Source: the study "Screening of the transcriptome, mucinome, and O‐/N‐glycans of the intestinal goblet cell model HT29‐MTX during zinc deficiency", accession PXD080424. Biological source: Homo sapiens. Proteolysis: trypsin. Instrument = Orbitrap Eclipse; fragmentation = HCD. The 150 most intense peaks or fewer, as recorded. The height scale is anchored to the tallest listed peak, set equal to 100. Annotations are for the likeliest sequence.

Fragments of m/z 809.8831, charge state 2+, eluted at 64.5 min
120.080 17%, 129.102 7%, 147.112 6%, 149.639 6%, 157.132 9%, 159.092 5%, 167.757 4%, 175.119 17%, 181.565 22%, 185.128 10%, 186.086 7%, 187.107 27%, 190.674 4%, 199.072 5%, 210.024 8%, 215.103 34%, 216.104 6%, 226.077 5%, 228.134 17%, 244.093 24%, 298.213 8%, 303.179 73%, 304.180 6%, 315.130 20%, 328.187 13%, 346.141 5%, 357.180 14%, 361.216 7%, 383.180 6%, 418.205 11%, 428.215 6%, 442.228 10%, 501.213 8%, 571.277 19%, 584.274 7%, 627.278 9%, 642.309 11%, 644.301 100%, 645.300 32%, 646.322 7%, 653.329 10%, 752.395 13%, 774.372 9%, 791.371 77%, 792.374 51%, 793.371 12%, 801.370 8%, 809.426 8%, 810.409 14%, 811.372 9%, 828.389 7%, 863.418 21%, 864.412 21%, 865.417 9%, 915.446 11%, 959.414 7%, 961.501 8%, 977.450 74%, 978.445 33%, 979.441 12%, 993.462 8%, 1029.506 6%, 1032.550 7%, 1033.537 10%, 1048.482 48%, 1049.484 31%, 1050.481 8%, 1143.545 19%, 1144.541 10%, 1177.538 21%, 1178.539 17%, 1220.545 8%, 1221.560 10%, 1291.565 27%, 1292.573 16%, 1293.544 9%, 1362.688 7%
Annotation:
120.080  immonium F
159.092  immonium W
175.119  y1
187.107  a2
215.103  b2
216.104  b2 iso1
228.134  internal-IN
244.093  internal-NE
303.179  y2
304.180  y2 iso1
315.130  internal-NEA
328.187  b3
357.180  internal-INE
418.205  y3
428.215  internal-INEA
442.228  b4
501.213  internal-NEAW
571.277  b5
627.278  y5-17
642.309  b6
644.301  y5
645.300  y5 iso1
791.371  y6
792.374  y6 iso1
793.371  y6 iso2
801.370  precursor-17^2+
828.389  b7
977.450  y7
978.445  y7 iso1
979.441  y7 iso2
1048.482  y8
1049.484  y8 iso1
1050.481  y8 iso2
1177.538  y9
1178.539  y9 iso1
1291.565  y10
1292.573  y10 iso1
Candidate peptides:
* DVINEAWFPEDQR (confidence 99%)
Mods: none
Share of listed intensity explained: 71%
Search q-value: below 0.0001
From protein: Proprotein convertase subtilisin/kexin type 9 (PCSK9, Q8NBP7)
Protein positions: 422-434
Taxon: Homo sapiens
Stretches of unproven order: D1-V2, P9-E10